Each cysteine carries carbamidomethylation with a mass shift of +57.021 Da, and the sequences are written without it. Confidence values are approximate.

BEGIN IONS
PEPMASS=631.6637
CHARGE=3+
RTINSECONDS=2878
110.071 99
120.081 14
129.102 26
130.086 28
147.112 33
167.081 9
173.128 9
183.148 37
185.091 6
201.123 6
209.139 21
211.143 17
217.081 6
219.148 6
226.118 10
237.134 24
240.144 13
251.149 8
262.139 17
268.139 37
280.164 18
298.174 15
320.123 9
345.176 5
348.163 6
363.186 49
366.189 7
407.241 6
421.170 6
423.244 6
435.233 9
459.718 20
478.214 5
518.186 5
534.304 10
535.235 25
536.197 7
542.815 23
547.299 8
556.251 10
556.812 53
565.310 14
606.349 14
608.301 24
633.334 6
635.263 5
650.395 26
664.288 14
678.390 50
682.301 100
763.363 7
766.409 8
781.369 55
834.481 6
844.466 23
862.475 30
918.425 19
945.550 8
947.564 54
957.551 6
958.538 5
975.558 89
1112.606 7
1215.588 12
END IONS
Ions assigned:
y1 147.112
y2 262.139
y3 363.186
y4 478.214
y5 535.235
y6 682.301
y7 781.369
y8 918.425
y8²⁺ 459.718
y11 1215.588
y11²⁺ 608.301
b2 268.139
b5 565.310
b6 678.390
b8 862.475
b9 975.558
b10²⁺ 556.812
b11²⁺ 606.349
y1-H2O 129.102
y1-NH3 130.086
y3-H2O 345.176
y6-H2O 664.288
y7-H2O 763.363
b3-NH3 348.163
b5-H2O 547.299
b8-H2O 844.466
b9-H2O 957.551
b9-NH3 958.538
a2 240.144
a6 650.395
a8 834.481
a9 947.564
internal PS-H2O 167.081
internal LS-CO 173.128
internal PL-CO 183.148
internal PS 185.091
internal LS 201.123
internal HV-CO 209.139
internal PL 211.143
internal DT 217.081
internal HV 237.134
internal LH 251.149
internal PLS-H2O 280.164
internal PLS 298.174
internal FGD 320.123
internal FGDT 421.170
internal PSLH 435.233
internal PSLHV 534.304
H immonium 110.071
F immonium 120.081
Suggested sequence: (pyro)-QRPLSLPSLHVFGDTDK
How sure: very strong, 99%
Could also be: nothing close
Mods: cyclisation to pyroglutamate on the N-terminus
Elemental formula: C85H133N23O26
Precursor mass error: -5.2 ppm
Bond coverage: 12 of 16
Source protein: Esterase OVCA2 (OVCA2, Q8WZ82)
Organism: Homo sapiens
Residues whose order the peaks leave open: Q1-R2, P3-S5, P7-S8

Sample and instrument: Species: Homo sapiens. The technique used to fragment the peptides was HCD.